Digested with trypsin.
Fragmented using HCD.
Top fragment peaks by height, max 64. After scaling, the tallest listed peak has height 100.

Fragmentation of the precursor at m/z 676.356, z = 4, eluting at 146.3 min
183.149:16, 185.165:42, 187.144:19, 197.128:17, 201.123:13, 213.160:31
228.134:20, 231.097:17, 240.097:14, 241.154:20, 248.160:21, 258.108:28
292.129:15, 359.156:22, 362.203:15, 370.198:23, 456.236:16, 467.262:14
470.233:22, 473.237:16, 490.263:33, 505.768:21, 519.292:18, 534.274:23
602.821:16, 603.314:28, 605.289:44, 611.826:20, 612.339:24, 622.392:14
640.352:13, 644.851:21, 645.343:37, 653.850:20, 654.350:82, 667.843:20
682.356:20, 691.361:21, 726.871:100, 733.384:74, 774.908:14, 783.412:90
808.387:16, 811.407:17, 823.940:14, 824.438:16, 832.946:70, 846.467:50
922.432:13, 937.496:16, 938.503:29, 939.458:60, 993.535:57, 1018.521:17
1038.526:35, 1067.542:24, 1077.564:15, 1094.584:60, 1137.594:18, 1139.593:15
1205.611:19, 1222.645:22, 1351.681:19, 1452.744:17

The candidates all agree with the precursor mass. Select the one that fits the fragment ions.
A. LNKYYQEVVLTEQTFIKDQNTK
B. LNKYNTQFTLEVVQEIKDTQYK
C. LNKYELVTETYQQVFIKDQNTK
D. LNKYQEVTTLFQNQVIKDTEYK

A (LNKYYQEVVLTEQTFIKDQNTK).

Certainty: 0.99
Annotation: 726.871 y12^2+ | 783.412 y13^2+ | 733.384 y6 | 832.946 y14^2+ | 1094.584 y9 | 939.458 b7 | 993.535 y8 | 846.467 y7 | 605.289 y5 | 185.165 internal VL-CO | 1038.526 b8 | 490.263 y4 | 213.160 internal VL | 258.108 internal QE | 603.314 y10-NH3^2+ | 1222.645 y10 | 359.156 internal TEQ | 470.233 b7^2+ | 248.160 y2 | 682.356 b5 | 611.826 y10^2+ | 228.134 b2 | 1351.681 y11 | 1205.611 y10-NH3 | 519.292 b4 | 1137.594 b9 | 231.097 internal TE | 1452.744 y12 | 602.821 y10-H2O^2+ | 824.438 y14-NH3^2+ | 473.237 y4-NH3 | 362.203 y3 | 292.129 internal YQ | 1077.564 y9-NH3 | 823.940 y14-H2O^2+ | 240.097 internal QE-H2O | 922.432 b7-NH3